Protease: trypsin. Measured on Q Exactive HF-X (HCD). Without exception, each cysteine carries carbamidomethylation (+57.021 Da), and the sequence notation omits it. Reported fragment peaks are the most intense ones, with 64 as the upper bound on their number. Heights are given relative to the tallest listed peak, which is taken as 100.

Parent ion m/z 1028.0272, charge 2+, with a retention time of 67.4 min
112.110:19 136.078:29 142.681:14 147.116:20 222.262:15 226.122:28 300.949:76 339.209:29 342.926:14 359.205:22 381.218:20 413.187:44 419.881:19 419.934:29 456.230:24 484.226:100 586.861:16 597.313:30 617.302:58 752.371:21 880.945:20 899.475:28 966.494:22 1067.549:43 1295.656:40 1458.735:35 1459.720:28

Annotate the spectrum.
y(1) +K at 147.12, y(3) +AY at 381.22, y(6) +QQD at 752.37, y(8) +TL at 966.49, y(9) +T at 1067.55, y(11) +DL at 1295.66, y(12) +Y at 1458.74, b(4) at 413.19, b(5) +A at 484.23, b(6) +L at 597.31, a(5) at 456.23, internal PGA at 226.12, internal PGAL at 339.21, internal PGALYD at 617.30, imm Y at 136.08

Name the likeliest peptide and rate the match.
[Gln->pyro-Glu]-QFPGALYDLTTLQQDAYK
How sure: 99%

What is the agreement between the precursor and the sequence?
theoretical_mz=1028.0071; error=+19.5 ppm.

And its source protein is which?
DNA topoisomerase 3 (topB, A0A2X0QJF9, Brochothrix thermosphacta), residues 267 to 284.

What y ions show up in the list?
y1, y3, y6, y8, y9, y11 and y12.